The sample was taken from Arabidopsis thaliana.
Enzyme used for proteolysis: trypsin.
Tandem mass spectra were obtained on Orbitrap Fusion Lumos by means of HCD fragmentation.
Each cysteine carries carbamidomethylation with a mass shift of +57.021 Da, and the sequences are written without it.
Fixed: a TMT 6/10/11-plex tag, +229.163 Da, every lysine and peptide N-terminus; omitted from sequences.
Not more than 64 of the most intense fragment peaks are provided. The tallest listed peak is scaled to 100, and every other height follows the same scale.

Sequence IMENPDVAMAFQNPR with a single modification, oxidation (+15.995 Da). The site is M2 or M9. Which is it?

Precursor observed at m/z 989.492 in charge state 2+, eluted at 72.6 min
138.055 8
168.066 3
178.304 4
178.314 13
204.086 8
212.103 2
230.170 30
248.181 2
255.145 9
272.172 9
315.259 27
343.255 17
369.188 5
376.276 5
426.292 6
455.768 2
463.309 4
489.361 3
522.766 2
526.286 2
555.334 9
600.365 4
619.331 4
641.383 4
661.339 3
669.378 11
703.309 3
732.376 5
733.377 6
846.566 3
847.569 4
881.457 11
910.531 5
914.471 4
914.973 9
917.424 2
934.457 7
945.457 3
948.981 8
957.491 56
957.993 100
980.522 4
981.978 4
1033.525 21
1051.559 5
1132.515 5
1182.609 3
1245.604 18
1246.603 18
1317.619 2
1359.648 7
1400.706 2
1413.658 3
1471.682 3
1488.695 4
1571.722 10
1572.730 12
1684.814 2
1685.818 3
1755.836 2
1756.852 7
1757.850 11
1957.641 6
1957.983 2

M2 bears the modification, and the peptide is IM(+15.99)ENPDVAMAFQNPR. Take y9+ at 1033.525, y11+ at 1245.604 and y12+ at 1359.648: this evidence fits M2 and not M9.

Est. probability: 0.99
Interpreted peaks: y2+ = 272.172 | y5+ = 661.339 | y6+ = 732.376 | y8+ = 934.457 | y9+ = 1033.525 | y11+ = 1245.604 | y12+ = 1359.648 | y13+ = 1488.695 | b1+ = 343.255 | b3+ = 619.331 | b4+ = 733.377 | b6+ = 945.457 | b9+ = 1246.603 | y2-NH3+ = 255.145 | y3-NH3+ = 369.188 | y8-NH3+ = 917.424 | y14-CH4SO+ = 1571.722 | b2-CH4SO+ = 426.292 | b3-CH4SO+ = 555.334 | b4-CH4SO+ = 669.378 | b6-CH4SO+ = 881.457 | b7-CH4SO+ = 980.522 | b8-CH4SO+ = 1051.559 | b9-CH4SO+ = 1182.609 | b11-CH4SO+ = 1400.706 | a1+ = 315.259 | precursor-CH4SO++ = 957.491 | whole tag = 230.170 | precursor-CH4SO++ isotope = 957.993 | y14-CH4SO+ isotope = 1572.730